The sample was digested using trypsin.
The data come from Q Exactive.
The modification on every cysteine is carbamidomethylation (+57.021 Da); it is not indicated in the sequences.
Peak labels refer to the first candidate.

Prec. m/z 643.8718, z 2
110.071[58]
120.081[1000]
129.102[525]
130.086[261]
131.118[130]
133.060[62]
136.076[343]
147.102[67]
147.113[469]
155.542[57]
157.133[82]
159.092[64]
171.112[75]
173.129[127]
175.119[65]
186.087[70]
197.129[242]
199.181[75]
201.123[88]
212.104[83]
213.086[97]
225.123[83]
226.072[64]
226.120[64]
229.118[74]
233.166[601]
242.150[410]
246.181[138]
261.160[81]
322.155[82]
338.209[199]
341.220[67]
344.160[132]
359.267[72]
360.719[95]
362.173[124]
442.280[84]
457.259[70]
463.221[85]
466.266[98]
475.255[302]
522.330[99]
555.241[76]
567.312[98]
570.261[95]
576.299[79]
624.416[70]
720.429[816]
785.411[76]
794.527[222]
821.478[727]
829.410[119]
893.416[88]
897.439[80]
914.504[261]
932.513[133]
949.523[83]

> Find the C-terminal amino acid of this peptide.
K, lysine.

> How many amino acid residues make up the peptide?
Peptide length = 11 residues.

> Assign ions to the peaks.
147.113 y(1), 246.181 y(2), 359.267 y(3), 522.330 y(4), 720.429 y(6), 360.719 y(6)(2+), 821.478 y(7), 949.523 y(8), 225.123 b(2), 338.209 b(3), 466.266 b(4), 567.312 b(5), 129.102 y(1)-H2O, 130.086 y(1)-NH3, 932.513 y(8)-NH3, 197.129 a(2), 344.160 int(PTY-H2O), 362.173 int(PTY), 463.221 int(TPTY), 475.255 int(PTYI), 136.076 immonium Y

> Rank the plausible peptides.
(pyro)-QILQTPTYIVK
Probability correct: 99%

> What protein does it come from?
Peptidase A1 domain-containing protein (A0A3Q7EM11), residues 29 to 39.